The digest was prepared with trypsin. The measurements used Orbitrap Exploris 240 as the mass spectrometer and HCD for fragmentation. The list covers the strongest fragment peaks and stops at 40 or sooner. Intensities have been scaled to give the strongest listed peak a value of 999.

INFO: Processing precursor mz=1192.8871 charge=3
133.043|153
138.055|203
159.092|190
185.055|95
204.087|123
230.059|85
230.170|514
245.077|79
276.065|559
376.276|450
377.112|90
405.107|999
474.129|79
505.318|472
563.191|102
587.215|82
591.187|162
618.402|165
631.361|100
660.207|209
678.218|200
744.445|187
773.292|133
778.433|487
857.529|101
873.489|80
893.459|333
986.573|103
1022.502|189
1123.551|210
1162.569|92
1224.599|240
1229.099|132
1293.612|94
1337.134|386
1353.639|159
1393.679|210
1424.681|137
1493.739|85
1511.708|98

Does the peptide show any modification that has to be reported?
Yes, modified as follows: carbamidomethylation on C1, a TMT 6/10/11-plex tag on K11, carbamidomethylation on C14, carbamidomethylation on C23 and a TMT 6/10/11-plex tag on K26.

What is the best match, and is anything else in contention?
C(+57.02)DEWSIISEGK(+229.16)IEC(+57.02)ESAETTEDC(+57.02)IEK(+229.16), confident

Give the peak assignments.
a1 133.043
Imm-W 159.092
intact tag 230.170
internal DE 245.077
b2 276.065
y1 376.276
a3 377.112
b3 405.107
y2 505.318
a4 563.191
b4 591.187
y3 618.402
internal SEGK(+229.16) 631.361
b5-H2O 660.207
b5 678.218
b6-H2O 773.292
y4 778.433
y5 893.459
y6 1022.502
y7 1123.551
y8 1224.599
y17++ 1229.099
y18++ 1293.612
y19++ 1337.134
y9 1353.639
y20++ 1393.679
y10 1424.681
y22++ 1493.739
y11 1511.708

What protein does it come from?
Serotransferrin (Tf, Q921I1), residues 373 to 398; the same sequence is also encoded elsewhere (other genes: 1).